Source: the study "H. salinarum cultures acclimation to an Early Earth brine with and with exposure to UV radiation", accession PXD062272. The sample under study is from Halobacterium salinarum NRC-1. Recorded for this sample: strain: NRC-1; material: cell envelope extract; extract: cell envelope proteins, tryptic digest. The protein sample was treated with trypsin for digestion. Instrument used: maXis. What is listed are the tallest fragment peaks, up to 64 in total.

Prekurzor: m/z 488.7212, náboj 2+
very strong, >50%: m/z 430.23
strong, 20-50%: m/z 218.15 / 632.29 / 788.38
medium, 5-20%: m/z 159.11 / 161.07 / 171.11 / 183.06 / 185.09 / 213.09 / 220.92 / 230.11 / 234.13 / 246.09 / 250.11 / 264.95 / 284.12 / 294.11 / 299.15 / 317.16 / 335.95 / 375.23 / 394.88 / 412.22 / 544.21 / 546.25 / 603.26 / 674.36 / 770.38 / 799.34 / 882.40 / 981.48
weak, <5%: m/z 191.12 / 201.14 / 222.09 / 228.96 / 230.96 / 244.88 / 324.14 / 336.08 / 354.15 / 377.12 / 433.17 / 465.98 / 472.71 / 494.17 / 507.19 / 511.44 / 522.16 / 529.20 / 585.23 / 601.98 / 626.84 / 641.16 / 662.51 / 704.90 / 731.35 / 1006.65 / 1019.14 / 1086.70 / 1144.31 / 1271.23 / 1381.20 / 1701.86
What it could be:
#1 GMGVSDPDAK, probability 99%
Elemental formula: C39H65N11O16S; Share of listed intensity explained: 52%; Protein: Bacteriorhodopsin (bop, P02945); Species: Halobacterium salinarum; Neutral mass: 975.428 Da; Residues the ladder does not order: G1-M2, S5-D6, P7-D8, A9-K10
Fragment matches: {"y4": 430.23, "y6": 632.29, "y8": 788.38, "y2": 218.15, "int PDA": 284.12, "int DP": 213.09, "b3": 246.09, "y4-H2O": 412.22, "a2": 161.07, "int DP-CO": 185.09, "y7": 731.35}